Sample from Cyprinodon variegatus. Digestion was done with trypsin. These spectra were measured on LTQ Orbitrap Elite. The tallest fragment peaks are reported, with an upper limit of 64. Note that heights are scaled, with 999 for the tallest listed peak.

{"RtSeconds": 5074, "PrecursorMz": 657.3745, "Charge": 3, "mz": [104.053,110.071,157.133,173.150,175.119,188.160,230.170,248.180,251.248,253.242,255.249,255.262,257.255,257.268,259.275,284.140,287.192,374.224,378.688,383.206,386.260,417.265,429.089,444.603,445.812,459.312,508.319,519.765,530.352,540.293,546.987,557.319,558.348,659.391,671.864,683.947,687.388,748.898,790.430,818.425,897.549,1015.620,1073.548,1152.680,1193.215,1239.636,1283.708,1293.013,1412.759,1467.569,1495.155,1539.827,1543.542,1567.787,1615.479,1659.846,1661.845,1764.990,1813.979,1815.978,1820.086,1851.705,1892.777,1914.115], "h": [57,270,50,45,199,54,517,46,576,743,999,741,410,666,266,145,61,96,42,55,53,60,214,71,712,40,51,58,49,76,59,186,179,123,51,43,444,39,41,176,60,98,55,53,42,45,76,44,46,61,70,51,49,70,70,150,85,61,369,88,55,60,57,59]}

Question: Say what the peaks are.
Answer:
175.119 → y1
557.319 → y4
1015.620 → y6
508.319 → y6++
1152.680 → y7
1283.708 → y8
1412.759 → y9
287.192 → b1
374.224 → b2
558.348 → b4
687.388 → b5
818.425 → b6
540.293 → y4-NH3
897.549 → y5-NH3
790.430 → y11-NH3++
519.765 → b8-H2O++
417.265 → a3
530.352 → a4
659.391 → a5
383.206 → int(PWV)
104.053 → imm. M
110.071 → imm. H
230.170 → cleaved tag

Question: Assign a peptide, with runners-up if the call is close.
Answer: [TMT6plex]-GSALEMHTK[TMT6plex]PWVR - almost certain

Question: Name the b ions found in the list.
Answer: b1, b2, b4, b5 and b6.

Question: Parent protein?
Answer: Betaine-homocysteine methyltransferase (A0A3Q2E172), residues 337 to 349; it is shared, with other genes numbering 5.

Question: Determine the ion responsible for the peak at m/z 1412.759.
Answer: The peak at m/z 1412.759 comes from y9, that is, the last 9 residues (EMHTKPWVR), charge 1+.